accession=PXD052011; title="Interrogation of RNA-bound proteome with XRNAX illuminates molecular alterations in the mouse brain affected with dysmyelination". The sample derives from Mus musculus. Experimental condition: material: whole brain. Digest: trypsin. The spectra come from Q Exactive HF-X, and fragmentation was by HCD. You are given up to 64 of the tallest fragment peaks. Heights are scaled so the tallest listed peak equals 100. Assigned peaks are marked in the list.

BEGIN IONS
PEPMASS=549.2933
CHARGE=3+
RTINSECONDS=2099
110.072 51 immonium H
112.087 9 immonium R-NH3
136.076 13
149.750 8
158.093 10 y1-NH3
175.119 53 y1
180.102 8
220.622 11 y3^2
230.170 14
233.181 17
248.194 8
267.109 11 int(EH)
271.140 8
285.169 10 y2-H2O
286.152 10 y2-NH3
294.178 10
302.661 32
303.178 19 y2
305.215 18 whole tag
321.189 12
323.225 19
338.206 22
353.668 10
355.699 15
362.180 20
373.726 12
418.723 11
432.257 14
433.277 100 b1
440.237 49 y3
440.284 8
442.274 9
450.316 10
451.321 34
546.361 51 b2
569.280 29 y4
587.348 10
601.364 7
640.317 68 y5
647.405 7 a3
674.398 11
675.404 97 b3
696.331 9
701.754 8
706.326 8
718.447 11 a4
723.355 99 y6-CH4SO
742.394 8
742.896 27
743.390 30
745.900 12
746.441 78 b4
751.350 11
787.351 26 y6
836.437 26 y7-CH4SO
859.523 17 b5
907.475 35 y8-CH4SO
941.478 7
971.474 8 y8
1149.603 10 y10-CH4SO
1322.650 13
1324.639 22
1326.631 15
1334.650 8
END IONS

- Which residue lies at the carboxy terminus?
  Arginine (R)

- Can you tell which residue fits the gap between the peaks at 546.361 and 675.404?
  That is a gap of 129.043, so it matches glutamate (E) (residue mass 129.043).

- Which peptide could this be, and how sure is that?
  #1 (tmtpro)-QLEALM(ox)AEHQR	almost certain

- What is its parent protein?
  Pericentriolar material 1 protein (Pcm1, Q9R0L6), residues 840 to 850.

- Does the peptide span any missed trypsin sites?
  The peptide contains none.